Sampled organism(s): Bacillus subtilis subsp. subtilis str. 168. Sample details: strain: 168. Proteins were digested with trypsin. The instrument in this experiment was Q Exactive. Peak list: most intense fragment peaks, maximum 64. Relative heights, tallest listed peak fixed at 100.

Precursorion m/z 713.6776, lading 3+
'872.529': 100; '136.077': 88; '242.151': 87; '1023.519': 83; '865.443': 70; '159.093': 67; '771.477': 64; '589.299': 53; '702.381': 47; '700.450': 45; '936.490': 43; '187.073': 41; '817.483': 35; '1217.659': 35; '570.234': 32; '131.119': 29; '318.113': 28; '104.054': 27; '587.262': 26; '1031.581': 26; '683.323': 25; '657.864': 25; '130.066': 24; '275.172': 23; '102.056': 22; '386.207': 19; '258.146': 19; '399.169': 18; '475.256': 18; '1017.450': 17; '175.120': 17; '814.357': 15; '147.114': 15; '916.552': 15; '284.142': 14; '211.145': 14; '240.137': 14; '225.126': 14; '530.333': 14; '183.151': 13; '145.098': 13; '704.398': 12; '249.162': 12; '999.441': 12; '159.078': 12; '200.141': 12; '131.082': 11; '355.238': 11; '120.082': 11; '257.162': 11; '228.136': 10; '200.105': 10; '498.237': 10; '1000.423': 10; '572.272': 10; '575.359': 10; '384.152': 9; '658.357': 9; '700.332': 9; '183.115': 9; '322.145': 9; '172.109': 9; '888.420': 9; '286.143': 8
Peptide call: QASNWLMGEVSAYLNAEQK (prob. 99%)
Chemical formula: C93H143N25O31S
Mass error: +0.3 ppm
Matched intensity: 56%
Bonds covered: 12 of 18
Protein match: Aspartyl/glutamyl-tRNA(Asn/Gln) amidotransferase subunit B (gatB, O30509)
Position in protein: 340-358
Protein's organism: Bacillus subtilis
Matched peaks: y1 = 147.114; y2 = 275.172; y4 = 475.256; y5 = 589.299; y6 = 702.381; y7 = 865.443; y8 = 936.490; y9 = 1023.519; b2 = 200.105; b5 = 587.262; b8 = 888.420; b9 = 1017.450; y2-H2O = 257.162; y2-NH3 = 258.146; y3-H2O = 386.207; y5-NH3 = 572.272; y5-H2O++ = 286.143; b4-NH3 = 384.152; b5-NH3 = 570.234; b6-NH3 = 683.323; b7-NH3 = 814.357; b9-H2O = 999.441; b9-NH3 = 1000.423; a2 = 172.109; int AS-CO = 131.082; int AS = 159.078; int GE = 187.073; int LN-CO = 200.141; int LN = 228.136; int MGE = 318.113; int SAY = 322.145; immonium E = 102.056; immonium M = 104.054; immonium Y = 136.077; immonium W = 159.093